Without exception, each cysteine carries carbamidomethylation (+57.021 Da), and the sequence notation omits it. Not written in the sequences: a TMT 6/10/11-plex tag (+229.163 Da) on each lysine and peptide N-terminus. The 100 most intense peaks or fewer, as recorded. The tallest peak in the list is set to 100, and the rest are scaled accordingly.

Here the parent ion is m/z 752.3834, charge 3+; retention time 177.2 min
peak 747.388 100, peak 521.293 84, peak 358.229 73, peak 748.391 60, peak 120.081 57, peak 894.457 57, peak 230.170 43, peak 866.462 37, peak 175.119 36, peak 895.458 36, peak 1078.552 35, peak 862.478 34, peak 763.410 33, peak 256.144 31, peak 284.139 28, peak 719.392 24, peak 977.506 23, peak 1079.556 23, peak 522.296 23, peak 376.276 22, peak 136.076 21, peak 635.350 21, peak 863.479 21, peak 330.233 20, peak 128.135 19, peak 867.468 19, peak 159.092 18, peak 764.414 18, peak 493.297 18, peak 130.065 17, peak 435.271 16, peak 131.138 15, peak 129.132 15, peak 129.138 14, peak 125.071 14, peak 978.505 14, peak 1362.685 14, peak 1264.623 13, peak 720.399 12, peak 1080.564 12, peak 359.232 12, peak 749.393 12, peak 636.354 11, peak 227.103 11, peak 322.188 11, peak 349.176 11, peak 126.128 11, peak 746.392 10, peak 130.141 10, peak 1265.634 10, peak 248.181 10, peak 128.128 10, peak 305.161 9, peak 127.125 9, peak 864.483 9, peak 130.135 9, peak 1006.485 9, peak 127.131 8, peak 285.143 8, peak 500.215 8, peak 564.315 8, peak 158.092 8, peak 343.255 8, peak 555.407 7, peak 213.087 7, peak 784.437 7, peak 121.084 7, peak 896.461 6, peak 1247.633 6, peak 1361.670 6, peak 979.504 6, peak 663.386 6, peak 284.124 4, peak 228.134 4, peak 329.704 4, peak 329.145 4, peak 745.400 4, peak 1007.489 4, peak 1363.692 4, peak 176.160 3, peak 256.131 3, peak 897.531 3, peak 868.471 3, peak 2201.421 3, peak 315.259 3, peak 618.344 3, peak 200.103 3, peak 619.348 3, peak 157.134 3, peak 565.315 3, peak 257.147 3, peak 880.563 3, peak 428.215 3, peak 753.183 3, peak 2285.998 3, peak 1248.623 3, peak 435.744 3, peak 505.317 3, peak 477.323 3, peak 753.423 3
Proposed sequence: QYPEFPWTDVQAEIFR - high, 99%
Elemental formula: C104[13C]4H152N23[15N]O29 | Calculated monoisotopic mass: 2254.1262 Da | Error: +1.0 ppm | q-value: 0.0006 | Source protein: Tubulin--tyrosine ligase-like protein 12 (TTLL12, Q14166) | Residues: 538-553 | Observed mass: 2254.128 Da | Residues whose order the peaks leave open: none
Assigned peaks: 120.081 = immonium F, 121.084 = immonium F isotope, 126.128 = tag reporter, 127.125 = tag reporter, 127.131 = tag reporter, 128.128 = tag reporter, 128.135 = tag reporter, 129.132 = tag reporter, 129.138 = tag reporter, 130.135 = tag reporter, 130.141 = tag reporter, 131.138 = tag reporter, 136.076 = immonium Y, 158.092 = y1-NH3, 159.092 = immonium W, 175.119 = y1, 200.103 = internal-QA, 227.103 = internal-PE, 228.134 = internal-VQ, 230.170 = intact tag, 256.144 = internal-PW-CO, 257.147 = internal-PW-CO isotope, 284.139 = internal-PW, 285.143 = internal-PW isotope, 305.161 = y2-NH3, 322.188 = y2, 329.145 = internal-QAE, 330.233 = a1, 358.229 = b1, 359.232 = b1 isotope, 428.215 = internal-VQAE, 435.271 = y3, 493.297 = a2, 500.215 = internal-PWTD, 521.293 = b2, 522.296 = b2 isotope, 564.315 = y4, 565.315 = y4 isotope, 618.344 = b3, 635.350 = y5, 636.354 = y5 isotope, 719.392 = a4, 720.399 = a4 isotope, 745.400 = y6-H2O, 747.388 = b4, 748.391 = b4 isotope, 749.393 = b4 2nd isotope, 763.410 = y6, 764.414 = y6 isotope, 862.478 = y7, 863.479 = y7 isotope, 864.483 = y7 2nd isotope, 866.462 = a5, 867.468 = a5 isotope, 868.471 = a5 2nd isotope, 894.457 = b5, 895.458 = b5 isotope, 896.461 = b5 2nd isotope, 977.506 = y8, 978.505 = y8 isotope, 979.504 = y8 2nd isotope, 1078.552 = y9, 1079.556 = y9 isotope, 1080.564 = y9 2nd isotope, 1264.623 = y10, 1265.634 = y10 isotope

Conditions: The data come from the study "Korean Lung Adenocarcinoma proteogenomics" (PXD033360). Source organism: Homo sapiens. Digestion: trypsin. MS2 spectra: HCD, acquired on Q Exactive.